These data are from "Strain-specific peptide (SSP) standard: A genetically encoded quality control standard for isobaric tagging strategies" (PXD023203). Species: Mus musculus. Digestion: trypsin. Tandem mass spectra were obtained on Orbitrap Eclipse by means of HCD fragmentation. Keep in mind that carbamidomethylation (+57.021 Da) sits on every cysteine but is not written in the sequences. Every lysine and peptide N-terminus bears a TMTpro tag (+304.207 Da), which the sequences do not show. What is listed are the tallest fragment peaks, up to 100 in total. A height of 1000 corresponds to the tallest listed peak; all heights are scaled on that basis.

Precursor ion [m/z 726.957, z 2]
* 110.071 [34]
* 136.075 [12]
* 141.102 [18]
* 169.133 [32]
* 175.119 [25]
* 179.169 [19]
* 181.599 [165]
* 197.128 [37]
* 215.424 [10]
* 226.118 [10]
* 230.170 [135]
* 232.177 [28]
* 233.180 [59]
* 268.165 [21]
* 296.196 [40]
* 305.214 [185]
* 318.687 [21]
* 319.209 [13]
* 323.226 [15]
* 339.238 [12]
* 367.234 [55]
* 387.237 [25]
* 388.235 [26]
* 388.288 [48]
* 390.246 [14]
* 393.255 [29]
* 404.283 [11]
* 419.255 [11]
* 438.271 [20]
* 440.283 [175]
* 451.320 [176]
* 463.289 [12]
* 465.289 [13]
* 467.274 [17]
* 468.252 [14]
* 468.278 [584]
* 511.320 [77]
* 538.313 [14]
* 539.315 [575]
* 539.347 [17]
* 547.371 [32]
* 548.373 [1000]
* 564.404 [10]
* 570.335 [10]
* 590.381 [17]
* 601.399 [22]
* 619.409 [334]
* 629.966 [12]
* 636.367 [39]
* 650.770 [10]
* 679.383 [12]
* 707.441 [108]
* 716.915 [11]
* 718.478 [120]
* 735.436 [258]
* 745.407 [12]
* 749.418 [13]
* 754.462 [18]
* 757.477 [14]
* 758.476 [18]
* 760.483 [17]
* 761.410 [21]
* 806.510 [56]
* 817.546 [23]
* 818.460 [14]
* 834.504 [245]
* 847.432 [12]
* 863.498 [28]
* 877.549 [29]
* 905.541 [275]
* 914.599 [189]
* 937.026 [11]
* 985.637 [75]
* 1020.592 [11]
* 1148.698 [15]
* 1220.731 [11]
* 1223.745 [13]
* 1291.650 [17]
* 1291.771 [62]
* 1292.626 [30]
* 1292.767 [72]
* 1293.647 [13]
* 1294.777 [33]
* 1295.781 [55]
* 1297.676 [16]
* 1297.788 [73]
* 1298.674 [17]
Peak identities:
y1	451.320
y2	548.373
y3	619.409
y4	718.478
y5	817.546
y6	914.599
y7	985.637
b1	468.278
b2	539.315
b3	636.367
b4	735.436
b5	834.504
b6	905.541
y3-H2O	601.399
a1	440.283
a2	511.320
a4	707.441
a5	806.510
a6	877.549
int PV-CO	169.133
int PV	197.128
int APV	268.165
int PVV	296.196
int APVV	367.234
imm Y	136.075
tag ion	305.214
What it could be:
* YAPVVAPK [near certain, 99%]
PTMs: only the fixed ones
Monoisotopic mass: 1451.8997 Da
Explained intensity: 75%
Bond coverage: 7 of 7
From protein: Lipoma-preferred partner homolog (Lpp, Q8BFW7)
Taxon: Mus musculus